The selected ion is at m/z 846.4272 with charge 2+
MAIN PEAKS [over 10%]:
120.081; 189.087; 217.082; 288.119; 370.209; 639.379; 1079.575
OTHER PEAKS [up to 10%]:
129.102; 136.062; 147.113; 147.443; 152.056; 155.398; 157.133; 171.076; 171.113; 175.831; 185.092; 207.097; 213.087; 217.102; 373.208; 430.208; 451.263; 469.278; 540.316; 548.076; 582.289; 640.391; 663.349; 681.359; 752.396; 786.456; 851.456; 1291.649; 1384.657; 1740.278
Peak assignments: 207.10 y2 +TS, 1079.58 y11, 1291.65 y13 +PD, 217.08 b2 +SE, 288.12 b3 +A, 189.09 a2, 171.11 internal-VA, 185.09 internal-PS, 213.09 internal-PD, 370.21 internal-PSGK, 469.28 internal-PSGKV, 540.32 internal-PSGKVA, 582.29 internal-PDPSGK, 120.08 imm. F
Assignment: SEAIPDPSGKVAVFSTS (moderate)
Neutral mass: 1690.840 Da

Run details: The sample: strain: CEA10; material: resting conidia. The digesting enzyme was trypsin. Measurements were performed with Q Exactive as the instrument.